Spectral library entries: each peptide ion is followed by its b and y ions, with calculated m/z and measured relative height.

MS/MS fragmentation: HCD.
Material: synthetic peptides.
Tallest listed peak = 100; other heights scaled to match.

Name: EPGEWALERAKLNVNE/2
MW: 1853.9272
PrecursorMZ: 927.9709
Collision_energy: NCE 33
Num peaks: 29
148.060 20 y1
227.103 10 b2
262.103 73 y2
284.124 32 b3
361.172 17 y3
413.167 17 b4
475.215 13 y4
588.299 10 y5
670.283 18 b6
690.867 20 b12^2+
716.394 23 y6
721.891 18 y12^2+
747.889 32 b13^2+
787.431 12 y7
797.423 17 b14^2+
814.923 23 y14^2+
854.444 31 b15^2+
863.450 70 y15^2+
943.532 41 y8
1068.511 15 b9
1072.575 37 y9
1139.548 20 b10
1185.659 60 y10
1256.696 100 y11
1267.643 71 b11
1380.727 28 b12
1442.775 54 y12
1494.770 14 b13
1628.839 24 y14

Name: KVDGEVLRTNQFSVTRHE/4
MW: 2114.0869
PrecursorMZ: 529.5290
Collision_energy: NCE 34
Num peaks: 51
148.060 32 y1
221.114 1 y3^2+
228.171 11 b2
265.134 1 b5^2+
271.638 13 y4^2+
285.119 18 y2
314.669 1 b6^2+
321.172 17 y5^2+
343.198 9 b3
364.688 25 y6^2+
371.211 1 b7^2+
371.540 2 b10^3+
400.219 3 b4
414.226 5 b11^3+
438.222 12 y7^2+
441.220 13 y3
449.261 5 b8^2+
492.260 6 b13^3+
499.785 5 b9^2+
525.283 42 b14^3+
529.262 21 b5
529.618 5 y13^3+
542.268 100 y4
556.807 72 b10^2+
558.965 1 b15^3+
559.273 1 y9^2+
572.632 1 y14^3+
591.639 4 y15^3+
609.797 1 y10^2+
610.999 6 b16^3+
620.836 85 b11^2+
628.330 8 b6
629.982 11 y16^3+
641.337 63 y5
656.685 4 b17^3+
663.005 8 y17^3+
687.847 6 y11^2+
694.370 10 b12^2+
728.369 96 y6
737.886 9 b13^2+
741.414 2 b7
744.389 15 y12^2+
787.420 2 b14^2+
793.924 12 y13^2+
858.445 4 y14^2+
875.437 15 y7
886.956 13 y15^2+
915.995 1 b16^2+
944.469 16 y16^2+
984.524 2 b17^2+
1003.496 1 y8

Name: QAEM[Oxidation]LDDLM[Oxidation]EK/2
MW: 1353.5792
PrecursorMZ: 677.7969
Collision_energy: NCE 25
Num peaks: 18
147.113 15 y1
200.103 26 b2
276.155 23 y2
329.146 13 b3
423.191 23 y3
476.181 2 b4
513.728 19 y8^2+
536.275 25 y4
578.249 11 y9^2+
589.265 8 b5
613.768 6 y10^2+
651.302 38 y5
766.329 100 y6
879.413 65 y7
1026.448 21 y8
1155.491 24 y9
1208.481 2 b10
1226.528 4 y10

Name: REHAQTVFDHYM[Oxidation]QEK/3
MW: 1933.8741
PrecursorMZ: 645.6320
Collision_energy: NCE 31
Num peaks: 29
147.113 58 y1
212.109 10 b3^2+
286.151 9 b2
311.656 72 b5^2+
362.180 100 b6^2+
411.714 17 b7^2+
423.210 29 b3
426.189 36 y6^2+
483.703 10 y7^2+
494.247 26 b4
542.762 22 b9^2+
551.249 21 y4
557.237 33 y8^2+
606.771 10 y9^2+
611.292 34 b10^2+
622.306 27 b5
657.295 11 y10^2+
692.823 23 b11^2+
714.313 34 y5
723.353 24 b6
766.341 35 b12^2+
822.422 29 b7
830.370 36 b13^2+
851.372 28 y6
894.892 24 b14^2+
966.399 29 y7
969.490 10 b8
1084.517 50 b9
1113.467 41 y8

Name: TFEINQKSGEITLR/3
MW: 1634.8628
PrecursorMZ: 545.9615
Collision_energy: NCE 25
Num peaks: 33
175.119 1 y1
195.129 1 y3^2+
249.123 23 b2
251.671 1 y4^2+
288.203 1 y2
316.192 1 y5^2+
378.166 8 b3
388.219 1 y7^2+
389.251 4 y3
431.227 1 b7^2+
452.267 2 y8^2+
474.743 1 b8^2+
491.250 1 b4
502.335 4 y4
503.254 1 b9^2+
516.296 2 y9^2+
567.775 1 b10^2+
573.317 20 y10^2+
605.293 1 b5
624.317 1 b11^2+
629.859 29 y11^2+
631.377 1 y5
674.841 1 b12^2+
688.399 4 y6
694.381 100 y12^2+
733.352 1 b6
767.915 10 y13^2+
775.431 8 y7
903.526 2 y8
948.479 1 b8
1031.584 1 y9
1134.543 1 b10
1145.627 1 y10

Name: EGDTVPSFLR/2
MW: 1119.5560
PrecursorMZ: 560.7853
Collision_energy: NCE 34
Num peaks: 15
175.119 6 y1
187.071 1 b2
288.203 1 y2
302.098 2 b3
310.182 4 y5^2+
359.716 1 y6^2+
403.146 3 b4
435.271 1 y3
502.214 1 b5
522.303 4 y4
619.356 100 y5
718.425 7 y6
819.472 5 y7
934.499 2 y8
991.521 1 y9

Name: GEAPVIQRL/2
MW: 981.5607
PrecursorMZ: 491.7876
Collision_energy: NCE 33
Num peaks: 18
132.102 1 y1
187.071 75 b2
258.108 12 b3
265.176 1 y4^2+
288.203 5 y2
314.711 1 y5^2+
355.161 2 b4
363.237 94 y6^2+
398.756 6 y7^2+
416.262 28 y3
426.240 2 b8^2+
454.230 1 b5
463.277 1 y8^2+
529.346 90 y4
567.314 1 b6
628.414 53 y5
725.467 100 y6
796.504 20 y7

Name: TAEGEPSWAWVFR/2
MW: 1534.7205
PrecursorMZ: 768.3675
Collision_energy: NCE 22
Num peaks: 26
173.092 11 b2
175.119 2 y1
302.135 11 b3
322.187 10 y2
359.156 5 b4
421.256 10 y3
488.199 41 b5
524.772 11 y8^2+
585.251 1 b6
589.293 1 y9^2+
607.335 9 y4
617.804 1 y10^2+
672.284 1 b7
678.372 10 y5
682.325 14 y11^2+
717.844 2 y12^2+
858.363 4 b8
864.452 4 y6
929.400 4 b9
951.484 3 y7
1048.536 100 y8
1115.479 4 b10
1177.579 4 y9
1214.548 3 b11
1234.600 12 y10
1363.643 4 y11

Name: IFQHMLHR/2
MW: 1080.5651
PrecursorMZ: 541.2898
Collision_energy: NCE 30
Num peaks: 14
175.119 36 y1
261.160 17 b2
312.178 19 y2
347.184 37 y5^2+
389.218 6 b3
411.214 25 y6^2+
425.262 25 y3
484.748 100 y7^2+
526.277 5 b4
556.302 49 y4
657.318 5 b5
693.361 86 y5
821.420 74 y6
968.488 18 y7

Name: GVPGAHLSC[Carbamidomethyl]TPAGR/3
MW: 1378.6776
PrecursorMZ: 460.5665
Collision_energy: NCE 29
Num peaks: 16
157.097 17 b2
175.119 9 y1
200.619 21 y4^2+
232.140 3 y2
303.178 10 y3
400.230 96 y4
499.745 20 y9^2+
501.278 17 y5
535.264 7 y10^2+
563.775 16 y11^2+
603.290 11 b13^2+
612.301 100 y12^2+
661.309 18 y6
748.341 46 y7
861.425 24 y8
998.484 2 y9

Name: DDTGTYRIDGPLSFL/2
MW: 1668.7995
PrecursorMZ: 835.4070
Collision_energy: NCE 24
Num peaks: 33
132.102 4 y1
231.061 6 b2
279.170 100 y2
332.109 7 b3
366.202 35 y3
389.130 4 b4
479.286 1 y4
490.178 8 b5
547.741 2 b10^2+
576.339 18 y5
596.267 14 b11^2+
633.361 24 y6
641.346 1 y11^2+
652.810 20 b12^2+
669.856 2 y12^2+
696.326 57 b13^2+
720.380 5 y13^2+
748.388 9 y7
769.860 23 b14^2+
809.342 12 b7
861.472 5 y8
922.427 23 b8
1017.573 9 y9
1037.453 35 b9
1094.475 20 b10
1180.636 9 y10
1191.528 1 b11
1281.684 4 y11
1304.612 63 b12
1338.705 6 y12
1391.644 52 b13
1439.753 1 y13
1538.712 4 b14

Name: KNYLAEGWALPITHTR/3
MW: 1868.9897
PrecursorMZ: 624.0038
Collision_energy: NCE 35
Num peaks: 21
136.074 25 imm. Y
175.119 20 y1
207.116 1 y3^2+
276.167 3 y2
362.709 31 y6^2+
406.208 2 b3
413.226 6 y3
514.273 23 y4
519.293 4 b4
576.320 1 y10^2+
590.330 4 b5
622.327 10 b11^2+
627.357 14 y5
719.372 4 b6
724.410 100 y6
776.394 12 b7
837.494 9 y7
908.531 9 y8
962.473 7 b8
1033.510 17 b9
1146.594 3 b10